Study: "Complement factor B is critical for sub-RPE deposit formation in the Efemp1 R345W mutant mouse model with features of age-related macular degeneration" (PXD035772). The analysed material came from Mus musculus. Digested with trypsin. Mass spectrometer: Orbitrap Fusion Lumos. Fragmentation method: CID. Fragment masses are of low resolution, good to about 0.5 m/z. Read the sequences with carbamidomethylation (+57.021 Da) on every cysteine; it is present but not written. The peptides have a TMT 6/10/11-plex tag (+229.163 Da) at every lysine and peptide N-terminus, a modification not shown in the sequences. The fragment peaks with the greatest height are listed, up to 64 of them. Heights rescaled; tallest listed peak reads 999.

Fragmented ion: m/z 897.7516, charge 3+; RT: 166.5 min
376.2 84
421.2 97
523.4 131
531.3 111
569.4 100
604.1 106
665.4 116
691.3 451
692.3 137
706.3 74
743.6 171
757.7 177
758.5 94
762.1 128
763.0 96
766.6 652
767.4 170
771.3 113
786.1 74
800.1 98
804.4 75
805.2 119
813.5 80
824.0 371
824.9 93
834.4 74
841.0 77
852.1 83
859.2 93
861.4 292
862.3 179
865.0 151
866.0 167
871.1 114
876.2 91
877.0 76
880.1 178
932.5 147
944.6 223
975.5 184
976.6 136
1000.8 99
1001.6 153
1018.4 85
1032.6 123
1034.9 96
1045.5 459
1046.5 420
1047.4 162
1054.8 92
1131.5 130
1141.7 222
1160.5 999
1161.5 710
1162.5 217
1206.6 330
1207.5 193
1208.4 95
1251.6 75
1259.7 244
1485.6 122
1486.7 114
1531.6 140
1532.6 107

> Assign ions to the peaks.
531.3: y4, 604.1: y10^2, 691.3: y5, 692.3: y5 13C, 743.6: b11^2, 766.6: y13^2, 804.4: y6, 824.0: y14^2, 859.2: b13^2, 861.4: y7 or b5, 932.5: b6, 944.6: b15^2, 975.5: y8, 976.6: y8 13C, 1000.8: b16^2, 1045.5: b7, 1046.5: y9, 1047.4: y9 13C, 1160.5: b8, 1161.5: b8 13C, 1206.6: y10, 1207.5: y10 13C, 1485.6: b11, 1486.7: b11 13C, 1531.6: y13, 1532.6: y13 13C

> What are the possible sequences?
#1 DINECALDPDICANGICENLR 99%

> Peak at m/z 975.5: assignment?
You are looking at y8 at m/z 975.5, which corresponds to the last 8 residues (NGICENLR), charge 1+.

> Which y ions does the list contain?
y4, y5, y6, y8, y9, y10, y13 and y14.